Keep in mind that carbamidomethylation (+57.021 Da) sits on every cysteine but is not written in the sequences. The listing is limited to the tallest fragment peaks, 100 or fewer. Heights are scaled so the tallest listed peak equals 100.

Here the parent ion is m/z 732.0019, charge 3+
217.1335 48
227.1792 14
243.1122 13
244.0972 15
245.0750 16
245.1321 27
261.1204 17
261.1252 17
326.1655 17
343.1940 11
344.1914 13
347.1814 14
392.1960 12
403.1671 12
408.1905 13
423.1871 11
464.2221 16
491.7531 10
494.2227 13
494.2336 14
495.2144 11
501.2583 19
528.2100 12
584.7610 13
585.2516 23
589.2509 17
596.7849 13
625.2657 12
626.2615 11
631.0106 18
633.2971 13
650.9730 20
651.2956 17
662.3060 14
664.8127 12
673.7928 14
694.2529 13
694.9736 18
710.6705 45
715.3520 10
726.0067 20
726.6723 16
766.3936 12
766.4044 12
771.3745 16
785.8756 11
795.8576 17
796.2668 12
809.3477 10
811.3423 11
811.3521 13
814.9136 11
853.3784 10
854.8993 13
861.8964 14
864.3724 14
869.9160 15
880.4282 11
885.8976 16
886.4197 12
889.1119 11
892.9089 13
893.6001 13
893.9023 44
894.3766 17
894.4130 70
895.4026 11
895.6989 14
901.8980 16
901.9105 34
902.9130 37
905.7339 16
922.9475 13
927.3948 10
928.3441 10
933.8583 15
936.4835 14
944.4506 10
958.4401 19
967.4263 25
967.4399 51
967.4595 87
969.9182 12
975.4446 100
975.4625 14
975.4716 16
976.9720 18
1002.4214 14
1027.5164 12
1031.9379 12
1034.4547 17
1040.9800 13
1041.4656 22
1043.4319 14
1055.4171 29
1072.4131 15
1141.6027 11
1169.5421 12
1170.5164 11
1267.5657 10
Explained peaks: {"967.4399": "y16++", "710.6705": "precursor-CH4SO+++", "893.9023": "y15++", "1055.4171": "y8", "726.0067": "precursor-H2O+++", "958.4401": "y16-H2O++", "261.1252": "b2", "795.8576": "y13++", "464.2221": "b8++", "408.1905": "b3", "811.3521": "y6", "1040.9800": "y17++", "494.2227": "y4", "584.7610": "y9++", "243.1122": "b2-H2O", "528.2100": "y8++", "625.2657": "y5", "886.4197": "b15++", "1031.9379": "y17-H2O++", "423.1871": "y3", "715.3520": "b6-H2O", "1267.5657": "y10"}
Proposed peptide: LM[+15.9949]FPVEHGVIEDWMAM[+15.9949]EK
Posterior probability: 98%
Modified residues: oxidation on M2 and oxidation on M16; Cleavages seen: 11 of 17; Protein: Actin, cytoplasmic 2 (NEF87_003313, A0ABY6HUK8); Protein positions: 70-87; Protein's organism: Candidatus Lokiarchaeum; Neutral mass: 2192.984 Da; Residues whose order the peaks leave open: P4-V5, E6-G8, E11-D12, M16-K18

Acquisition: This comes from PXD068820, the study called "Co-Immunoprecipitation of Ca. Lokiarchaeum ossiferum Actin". Source species: Candidatus Lokiarchaeum ossiferum. Sample details: material: formaldehyde-crosslinked cell lysate; treatment: anti-Lokiactin antibody pull-down; extract: immunoprecipitation, on-bead digest. The proteins had been digested by trypsin. The instrument in this experiment was timsTOF HT.